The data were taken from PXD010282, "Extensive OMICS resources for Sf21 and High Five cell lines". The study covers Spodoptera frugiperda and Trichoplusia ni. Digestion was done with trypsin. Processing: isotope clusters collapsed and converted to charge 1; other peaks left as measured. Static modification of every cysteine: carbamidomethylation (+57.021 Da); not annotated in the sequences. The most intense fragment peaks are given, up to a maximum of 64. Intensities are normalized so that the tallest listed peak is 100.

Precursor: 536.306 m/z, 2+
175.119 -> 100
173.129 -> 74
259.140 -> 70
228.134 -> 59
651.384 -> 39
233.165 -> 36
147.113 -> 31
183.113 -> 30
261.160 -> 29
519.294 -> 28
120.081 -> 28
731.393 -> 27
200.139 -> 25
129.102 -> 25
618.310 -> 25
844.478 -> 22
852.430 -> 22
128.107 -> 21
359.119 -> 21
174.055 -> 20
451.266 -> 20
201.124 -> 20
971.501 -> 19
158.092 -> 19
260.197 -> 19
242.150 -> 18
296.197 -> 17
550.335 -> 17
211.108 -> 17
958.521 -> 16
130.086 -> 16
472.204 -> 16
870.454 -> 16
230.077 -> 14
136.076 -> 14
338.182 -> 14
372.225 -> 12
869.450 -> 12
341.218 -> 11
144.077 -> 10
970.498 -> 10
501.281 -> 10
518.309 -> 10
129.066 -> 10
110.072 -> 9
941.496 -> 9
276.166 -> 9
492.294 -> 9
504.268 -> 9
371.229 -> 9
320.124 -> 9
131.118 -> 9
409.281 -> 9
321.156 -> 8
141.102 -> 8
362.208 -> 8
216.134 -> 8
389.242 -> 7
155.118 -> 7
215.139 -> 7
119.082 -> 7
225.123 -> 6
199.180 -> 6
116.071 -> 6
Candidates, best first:
1. INLLNDEIK: confident, 99%
Formula: C47H82N12O16
Monoisotopic mass: 1070.5972 Da
Backbone bonds with an ion: 8 of 8
Residues whose order the peaks leave open: none
Fragment annotation: 147.113 y1, 260.197 y2, 389.242 y3, 504.268 y4, 618.310 y5, 731.393 y6, 844.478 y7, 958.521 y8, 228.134 b2, 341.218 b3, 129.102 y1-H2O, 130.086 y1-NH3, 371.229 y3-H2O, 941.496 y8-NH3, 211.108 b2-NH3, 550.335 b5-H2O, 200.139 a2, 359.119 int(NDE), 472.204 int(LNDE)